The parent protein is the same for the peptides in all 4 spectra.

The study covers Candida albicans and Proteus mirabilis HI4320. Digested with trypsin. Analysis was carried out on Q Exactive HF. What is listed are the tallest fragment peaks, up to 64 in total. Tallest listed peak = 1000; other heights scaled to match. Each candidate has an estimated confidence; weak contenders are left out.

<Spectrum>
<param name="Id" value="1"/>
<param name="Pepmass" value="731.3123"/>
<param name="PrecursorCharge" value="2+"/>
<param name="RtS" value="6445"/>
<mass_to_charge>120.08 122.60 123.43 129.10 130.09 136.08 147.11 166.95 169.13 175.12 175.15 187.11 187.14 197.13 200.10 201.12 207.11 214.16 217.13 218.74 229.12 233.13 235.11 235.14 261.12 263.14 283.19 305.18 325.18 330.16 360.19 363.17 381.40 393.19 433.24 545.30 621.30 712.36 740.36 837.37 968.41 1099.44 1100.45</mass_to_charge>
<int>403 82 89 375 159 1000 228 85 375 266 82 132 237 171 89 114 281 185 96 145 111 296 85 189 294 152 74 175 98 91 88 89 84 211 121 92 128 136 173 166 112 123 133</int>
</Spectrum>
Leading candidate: SFQMMTDLDSMR - 99%
Fragment assignments:
120.08  imm(F)
175.12  y1
207.11  a2
235.11  b2
330.16  internal TDL
363.17  b3
393.19  y3
621.30  y5
837.37  y7
968.41  y8
1099.44  y9
1100.45  y9 isotope

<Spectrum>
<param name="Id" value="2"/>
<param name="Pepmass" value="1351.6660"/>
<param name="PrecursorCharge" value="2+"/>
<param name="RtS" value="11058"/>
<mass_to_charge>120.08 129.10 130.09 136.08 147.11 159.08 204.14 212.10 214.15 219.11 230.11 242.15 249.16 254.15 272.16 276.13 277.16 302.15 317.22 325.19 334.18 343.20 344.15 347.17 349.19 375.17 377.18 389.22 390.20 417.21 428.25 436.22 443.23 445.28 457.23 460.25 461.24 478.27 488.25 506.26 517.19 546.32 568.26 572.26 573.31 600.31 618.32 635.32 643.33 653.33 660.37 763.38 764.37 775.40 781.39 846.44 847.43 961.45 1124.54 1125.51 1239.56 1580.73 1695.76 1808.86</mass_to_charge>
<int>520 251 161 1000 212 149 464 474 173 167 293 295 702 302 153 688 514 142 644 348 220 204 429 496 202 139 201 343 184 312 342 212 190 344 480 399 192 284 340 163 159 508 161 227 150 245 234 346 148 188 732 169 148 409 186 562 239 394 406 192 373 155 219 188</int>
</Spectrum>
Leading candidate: YLGTAFQLIDDLLDYDADNTQLGK - 99%
Fragment assignments:
120.08  imm(F)
129.10  y1-H2O
130.09  y1-NH3
136.08  imm(Y)
147.11  y1
159.08  internal GT
204.14  y2
212.10  internal TQ-H2O
214.15  internal QL-CO
219.11  internal AF
230.11  internal TQ
242.15  internal QL
249.16  a2
254.15  internal LGT-H2O
272.16  internal LGT
276.13  internal FQ
277.16  b2
317.22  y3
325.19  internal TQL-H2O
334.18  b3
343.20  internal TQL
344.15  internal IDD
347.17  internal AFQ
377.18  internal GTAF
389.22  internal FQL
417.21  b4-H2O
428.25  y4-NH3
445.28  y4
457.23  internal LIDD
460.25  internal AFQL
478.27  a5
488.25  b5-H2O
506.26  b5
546.32  y5
635.32  b6-H2O
643.33  y6-NH3
653.33  b6
660.37  y6
763.38  b7-H2O
764.37  b7-NH3
775.40  y7
781.39  b7
846.44  y8
961.45  y9
1124.54  y10
1239.56  y11
1580.73  y14
1695.76  y15
1808.86  y16

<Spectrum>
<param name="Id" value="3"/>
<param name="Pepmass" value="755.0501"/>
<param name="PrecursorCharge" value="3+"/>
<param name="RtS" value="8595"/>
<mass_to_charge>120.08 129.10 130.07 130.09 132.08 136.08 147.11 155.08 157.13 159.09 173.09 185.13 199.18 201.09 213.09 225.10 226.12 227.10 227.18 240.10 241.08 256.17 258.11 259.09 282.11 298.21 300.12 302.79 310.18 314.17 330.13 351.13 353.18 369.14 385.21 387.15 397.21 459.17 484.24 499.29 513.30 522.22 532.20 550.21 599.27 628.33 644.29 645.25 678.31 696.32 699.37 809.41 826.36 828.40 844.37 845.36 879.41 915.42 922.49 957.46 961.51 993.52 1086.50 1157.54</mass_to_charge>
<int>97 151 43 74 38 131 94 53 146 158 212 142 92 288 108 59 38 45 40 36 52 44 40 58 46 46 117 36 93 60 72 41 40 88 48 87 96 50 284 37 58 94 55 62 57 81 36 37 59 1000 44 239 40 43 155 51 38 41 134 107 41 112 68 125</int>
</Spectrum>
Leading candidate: AEEEADKAIEALAIIPDSSYK - 99%
Fragment assignments:
129.10  y1-H2O
130.09  y1-NH3
136.08  imm(Y)
147.11  y1
157.13  internal AI-CO
173.09  a2
185.13  internal AI
199.18  internal II-CO
201.09  b2
213.09  internal PD
227.18  internal II
241.08  internal EE-H2O
256.17  internal ALA
259.09  internal EE
282.11  internal PDS-H2O
298.21  internal LAI
300.12  internal PDS
310.18  y2
314.17  internal AIE
330.13  b3
385.21  internal AIEA
387.15  internal PDSS
397.21  y3
459.17  b4
484.24  y4
550.21  internal PDSSY
599.27  y5
645.25  b6
678.31  y6-H2O
696.32  y6
809.41  y7
826.36  b8-H2O
844.37  b8
922.49  y8
957.46  b9
993.52  y9
1086.50  b10
1157.54  b11

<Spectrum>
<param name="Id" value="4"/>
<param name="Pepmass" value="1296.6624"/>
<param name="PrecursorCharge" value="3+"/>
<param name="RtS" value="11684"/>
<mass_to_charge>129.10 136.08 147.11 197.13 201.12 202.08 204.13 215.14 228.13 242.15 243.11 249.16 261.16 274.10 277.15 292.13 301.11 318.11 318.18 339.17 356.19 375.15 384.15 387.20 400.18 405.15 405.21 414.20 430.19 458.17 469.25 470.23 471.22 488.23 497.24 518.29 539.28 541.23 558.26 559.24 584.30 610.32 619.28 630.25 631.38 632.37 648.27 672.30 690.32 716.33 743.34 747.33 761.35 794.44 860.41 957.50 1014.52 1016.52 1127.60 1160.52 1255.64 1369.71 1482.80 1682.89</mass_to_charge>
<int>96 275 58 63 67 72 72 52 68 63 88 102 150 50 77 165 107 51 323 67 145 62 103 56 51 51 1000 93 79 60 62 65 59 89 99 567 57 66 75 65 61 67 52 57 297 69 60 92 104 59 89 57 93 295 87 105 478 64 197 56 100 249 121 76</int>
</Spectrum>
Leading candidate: LTSADMAAVNDAILYQLNSDVSLINQLGYYIISGGGK - 99%
Fragment assignments:
129.10  y1-H2O
136.08  imm(Y)
147.11  y1
197.13  b2-H2O
201.12  internal SL
202.08  internal NS
204.13  y2
215.14  b2
228.13  internal LN
242.15  internal QL
243.11  internal NQ
249.16  internal LY-CO
261.16  y3
277.15  internal LY
292.13  internal YQ
301.11  internal NDA
318.11  internal ADM
318.18  y4
356.19  internal QLN
375.15  internal TSAD
384.15  internal GYY
387.20  y5-H2O
400.18  internal AVND
405.21  y5
414.20  internal NDAI
430.19  internal LNSD
470.23  b5-H2O
488.23  b5
497.24  internal LGYY
518.29  y6
619.28  b6
631.38  y7
672.30  b7-H2O
690.32  b7
743.34  b8-H2O
761.35  b8
794.44  y8
860.41  b9
957.50  y9
1014.52  y10
1127.60  y11
1160.52  b12
1369.71  y13
1482.80  y14
1682.89  y16

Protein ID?
Octaprenyl diphosphate synthase (ispB, B4F2A5, Proteus mirabilis).

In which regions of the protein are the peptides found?
LTSADMAAVNDAILYQLNSDVSLINQLGYYIISGGGK (9-45), SFQMMTDLDSMR (119-130), YLGTAFQLIDDLLDYDADNTQLGK (202-225), AEEEADKAIEALAIIPDSSYK (288-308).

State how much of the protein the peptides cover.
94 of 323 residues covered (29%).